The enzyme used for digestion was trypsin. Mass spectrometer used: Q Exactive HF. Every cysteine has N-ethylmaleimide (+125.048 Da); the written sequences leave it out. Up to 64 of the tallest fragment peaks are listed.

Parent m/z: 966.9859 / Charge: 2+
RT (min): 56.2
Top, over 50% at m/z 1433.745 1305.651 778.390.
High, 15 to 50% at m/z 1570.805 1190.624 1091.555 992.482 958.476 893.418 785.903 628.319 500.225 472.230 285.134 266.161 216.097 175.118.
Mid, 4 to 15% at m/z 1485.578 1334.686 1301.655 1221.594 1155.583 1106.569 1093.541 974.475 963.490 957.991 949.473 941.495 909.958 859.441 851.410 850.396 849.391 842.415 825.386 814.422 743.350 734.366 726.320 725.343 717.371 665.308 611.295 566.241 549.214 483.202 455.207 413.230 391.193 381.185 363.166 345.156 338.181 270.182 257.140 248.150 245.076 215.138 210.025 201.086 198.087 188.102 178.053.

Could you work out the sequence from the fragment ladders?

The precursor appears at m/z 966.9859 with charge 2+; its neutral mass is 1931.957 Da.

Start at 19.018 (water plus a proton) and follow the y series from the C-terminus:
y1 175.118: +156.100 = R
y2 338.181: +163.063 = Y
y3 566.241: +228.060 = C(+125.05)
y4 665.308: +99.067 = V
y5 778.390: +113.082 = L/I
y6 893.418: +115.028 = D
y7 992.482: +99.064 = V
y8 1091.555: +99.073 = V
y9 1190.624: +99.069 = V
y10 1305.651: +115.027 = D
y11 1433.745: +128.094 = K
y12 1570.805: +137.060 = H
Subtract the last y ion from the whole peptide (MH+): 362.16 = unidentified residues

b ions, from the N-terminus, starting at a proton (1.007):
b2 216.097: +215.090 = a gap that could be N + T, or Q + S
b3 363.166: +147.069 = F
b4 500.225: +137.059 = H
b5 628.319: +128.094 = K
b6 743.350: +115.031 = D
b7 842.415: +99.065 = V
b ion 1155.583: +313.168 = unidentified residues

Partial sequence: [215.090]FHKDVVVDLVCYR. Read L as L or I.

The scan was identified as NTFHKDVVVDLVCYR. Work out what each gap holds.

- NT: calculated 215.091, observed 215.090
Whole peptide: calculated 1931.956 Da, measured 1931.957.

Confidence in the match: 99%
Peak identities: 175.118 (y1), 338.181 (y2), 566.241 (y3), 665.308 (y4), 778.390 (y5), 893.418 (y6), 992.482 (y7), 1091.555 (y8), 1190.624 (y9), 1305.651 (y10), 1433.745 (y11), 717.371 (y11^2), 1570.805 (y12), 785.903 (y12^2), 859.441 (y13^2), 909.958 (y14^2), 216.097 (b2), 363.166 (b3), 500.225 (b4), 628.319 (b5), 743.350 (b6), 842.415 (b7), 1155.583 (b10), 549.214 (y3-17), 974.475 (y7-18), 198.087 (b2-18), 345.156 (b3-18), 483.202 (b4-17), 611.295 (b5-17), 725.343 (b6-18), 726.320 (b6-17), 825.386 (b7-17), 188.102 (a2), 472.230 (a4), 814.422 (a7), 958.476 (prec-17^2), 257.140 (FH-28 internal), 266.161 (HK internal), 285.134 (FH internal), 381.185 (HKD internal), 413.230 (FHK internal)